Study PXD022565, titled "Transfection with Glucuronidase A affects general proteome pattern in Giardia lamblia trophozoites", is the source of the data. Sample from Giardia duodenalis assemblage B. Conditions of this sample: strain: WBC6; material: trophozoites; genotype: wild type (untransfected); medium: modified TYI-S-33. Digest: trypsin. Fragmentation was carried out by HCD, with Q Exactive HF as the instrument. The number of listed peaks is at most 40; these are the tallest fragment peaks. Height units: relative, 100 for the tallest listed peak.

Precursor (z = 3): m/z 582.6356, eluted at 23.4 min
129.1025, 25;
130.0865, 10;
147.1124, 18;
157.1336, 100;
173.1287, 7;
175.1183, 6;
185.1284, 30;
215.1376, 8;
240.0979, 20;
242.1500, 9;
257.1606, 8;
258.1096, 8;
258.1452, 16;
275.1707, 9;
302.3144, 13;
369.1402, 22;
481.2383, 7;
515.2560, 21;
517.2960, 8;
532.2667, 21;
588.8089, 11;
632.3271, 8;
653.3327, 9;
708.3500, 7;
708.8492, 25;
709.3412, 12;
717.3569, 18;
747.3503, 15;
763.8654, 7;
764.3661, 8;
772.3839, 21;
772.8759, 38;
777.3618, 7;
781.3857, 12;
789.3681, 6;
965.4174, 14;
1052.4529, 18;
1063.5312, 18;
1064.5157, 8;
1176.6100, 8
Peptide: ALQQEISTKDDEIQK
Confidence in the match: high
Modifications: none
Elemental formula: C73H124N20O29
Monoisotopic mass: 1744.8843 Da
Explained intensity: 74%
Cleavages seen: 10 of 14
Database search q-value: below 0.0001
Observed mass: 1744.885 Da
Interpreted peaks: 129.1025 -> y1-H2O, 130.0865 -> y1-NH3, 147.1124 -> y1, 157.1336 -> a2, 185.1284 -> b2, 240.0979 -> internal QE-H2O, 242.1500 -> internal LQ, 257.1606 -> y2-H2O, 258.1096 -> internal QE, 258.1452 -> y2-NH3, 275.1707 -> y2, 517.2960 -> y4, 532.2667 -> y9 2+, 588.8089 -> y10 2+, 632.3271 -> y5, 653.3327 -> y11 2+, 708.3500 -> y12-H2O 2+, 708.8492 -> y12-NH3 2+, 717.3569 -> y12 2+, 747.3503 -> y6, 772.3839 -> y13-H2O 2+, 772.8759 -> y13-NH3 2+, 781.3857 -> y13 2+, 1063.5312 -> y9, 1176.6100 -> y10